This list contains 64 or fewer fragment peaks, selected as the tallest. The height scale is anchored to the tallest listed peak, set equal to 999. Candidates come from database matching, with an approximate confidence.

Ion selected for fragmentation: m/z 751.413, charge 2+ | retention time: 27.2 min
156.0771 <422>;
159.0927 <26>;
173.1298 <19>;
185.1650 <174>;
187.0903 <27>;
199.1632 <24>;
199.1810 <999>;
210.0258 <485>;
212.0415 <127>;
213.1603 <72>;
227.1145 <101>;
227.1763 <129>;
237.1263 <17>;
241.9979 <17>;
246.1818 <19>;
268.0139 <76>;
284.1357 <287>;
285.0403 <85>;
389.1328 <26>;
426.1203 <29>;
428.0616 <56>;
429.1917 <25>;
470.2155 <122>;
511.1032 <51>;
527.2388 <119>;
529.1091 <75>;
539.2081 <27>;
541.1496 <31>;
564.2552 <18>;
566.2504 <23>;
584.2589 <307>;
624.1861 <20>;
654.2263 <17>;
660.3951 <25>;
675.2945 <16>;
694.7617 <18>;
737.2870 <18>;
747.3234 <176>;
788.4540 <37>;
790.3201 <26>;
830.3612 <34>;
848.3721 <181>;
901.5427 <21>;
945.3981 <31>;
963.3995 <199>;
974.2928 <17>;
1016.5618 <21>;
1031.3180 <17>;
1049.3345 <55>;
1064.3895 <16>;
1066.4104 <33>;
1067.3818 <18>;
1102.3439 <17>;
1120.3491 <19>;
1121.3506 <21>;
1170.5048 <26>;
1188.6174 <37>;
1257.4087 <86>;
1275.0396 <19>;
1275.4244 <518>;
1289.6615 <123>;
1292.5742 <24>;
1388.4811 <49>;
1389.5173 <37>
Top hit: IVTGDDLQTDVVVK
Confidence in the match: 85%
PTMs: none
Molecular formula: C65H112N16O24
Explained intensity: 9%
Cleavages seen: 7 of 13
Fragment annotation:
156.0771 <422> = ?;
159.0927 <26> = ?;
173.1298 <19> = ?;
185.1650 <174> = a2;
187.0903 <27> = ?;
199.1632 <24> = ?;
199.1810 <999> = ?;
210.0258 <485> = ?;
212.0415 <127> = ?;
213.1603 <72> = b2;
227.1145 <101> = ?;
227.1763 <129> = ?;
237.1263 <17> = ?;
241.9979 <17> = ?;
246.1818 <19> = y2;
268.0139 <76> = ?;
284.1357 <287> = ?;
285.0403 <85> = ?;
389.1328 <26> = ?;
426.1203 <29> = ?;
428.0616 <56> = ?;
429.1917 <25> = ?;
470.2155 <122> = ?;
511.1032 <51> = ?;
527.2388 <119> = ?;
529.1091 <75> = ?;
539.2081 <27> = ?;
541.1496 <31> = ?;
564.2552 <18> = ?;
566.2504 <23> = ?;
584.2589 <307> = ?;
624.1861 <20> = ?;
654.2263 <17> = ?;
660.3951 <25> = y6;
675.2945 <16> = ?;
694.7617 <18> = ?;
737.2870 <18> = ?;
747.3234 <176> = ?;
788.4540 <37> = y7;
790.3201 <26> = ?;
830.3612 <34> = ?;
848.3721 <181> = ?;
901.5427 <21> = y8;
945.3981 <31> = ?;
963.3995 <199> = ?;
974.2928 <17> = ?;
1016.5618 <21> = y9;
1031.3180 <17> = ?;
1049.3345 <55> = ?;
1064.3895 <16> = ?;
1066.4104 <33> = ?;
1067.3818 <18> = ?;
1102.3439 <17> = ?;
1120.3491 <19> = ?;
1121.3506 <21> = ?;
1170.5048 <26> = ?;
1188.6174 <37> = y11;
1257.4087 <86> = ?;
1275.0396 <19> = ?;
1275.4244 <518> = ?;
1289.6615 <123> = y12;
1292.5742 <24> = ?;
1388.4811 <49> = ?;
1389.5173 <37> = ?

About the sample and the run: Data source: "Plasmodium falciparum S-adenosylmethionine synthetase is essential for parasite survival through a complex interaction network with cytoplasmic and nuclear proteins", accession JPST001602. Conditions of this sample: organism: Plasmodium falciparum; strain: NF54; extract: streptavidin pull-down of biotinylated proteins; method: nanoLC-MS/MS Orbitrap Exploris 480 DDA positive mode. Proteolysis was carried out with trypsin. Fragment ions were generated by HCD.